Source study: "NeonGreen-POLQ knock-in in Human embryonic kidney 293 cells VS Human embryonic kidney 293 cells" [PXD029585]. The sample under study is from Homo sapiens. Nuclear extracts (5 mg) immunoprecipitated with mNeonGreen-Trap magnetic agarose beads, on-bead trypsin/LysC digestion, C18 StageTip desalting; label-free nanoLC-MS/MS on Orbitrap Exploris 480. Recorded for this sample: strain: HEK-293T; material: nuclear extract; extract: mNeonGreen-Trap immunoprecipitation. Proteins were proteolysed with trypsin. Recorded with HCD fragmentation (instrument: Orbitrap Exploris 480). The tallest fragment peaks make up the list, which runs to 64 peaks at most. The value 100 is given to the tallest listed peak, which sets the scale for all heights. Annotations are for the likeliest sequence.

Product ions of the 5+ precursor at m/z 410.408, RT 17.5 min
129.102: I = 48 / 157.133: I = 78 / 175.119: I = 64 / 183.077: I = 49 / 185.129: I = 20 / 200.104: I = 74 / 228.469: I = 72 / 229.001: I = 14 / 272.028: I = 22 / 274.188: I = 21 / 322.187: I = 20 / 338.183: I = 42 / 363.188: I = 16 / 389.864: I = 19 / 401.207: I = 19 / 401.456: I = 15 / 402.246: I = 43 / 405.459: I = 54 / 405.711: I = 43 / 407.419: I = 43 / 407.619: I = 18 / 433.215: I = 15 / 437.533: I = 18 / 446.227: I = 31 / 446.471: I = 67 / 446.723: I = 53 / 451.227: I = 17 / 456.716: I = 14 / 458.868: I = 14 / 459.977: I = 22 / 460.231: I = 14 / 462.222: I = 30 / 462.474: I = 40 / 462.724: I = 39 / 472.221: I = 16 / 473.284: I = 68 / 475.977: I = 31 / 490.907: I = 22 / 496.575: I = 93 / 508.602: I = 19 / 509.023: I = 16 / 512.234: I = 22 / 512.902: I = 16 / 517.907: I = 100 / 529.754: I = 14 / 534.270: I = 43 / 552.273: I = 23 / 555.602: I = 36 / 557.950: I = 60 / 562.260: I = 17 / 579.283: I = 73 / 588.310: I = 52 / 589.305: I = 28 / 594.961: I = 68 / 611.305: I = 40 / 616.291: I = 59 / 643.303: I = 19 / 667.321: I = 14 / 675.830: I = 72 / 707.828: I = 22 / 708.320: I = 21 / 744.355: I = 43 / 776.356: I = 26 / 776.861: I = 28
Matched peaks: a2 (157.133), y1 (175.119), b2 (185.129), y2 (274.188), internal ALH (322.187), y6^2 (363.188), y3 (402.246), b8-H2O^2 (446.723), internal ALHE (451.227), y11^3 (472.221), y4 (473.284), y12^3 (517.907), y13^3 (555.602), y14^3 (579.283), y5 (588.310), y10-CH4SO^2 (611.305), y10^2 (643.303), y11-CH4SO^2 (675.830), y11^2 (707.828), y12-CH4SO^2 (744.355), y12^2 (776.356), y12^2+i (776.861)
Ranking:
#1 LAQALHEM(ox)REQHDAQVR - very strong
PTMs: oxidation on M8 | Elemental formula: C84H138N30O28S | Calculated mass: 2047.0018 Da | Protein: Lamin-B1 (LMNB1, P20700) | Neutral mass: 2047.004 Da | Residues the ladder does not order: L1-A2, M8-Q11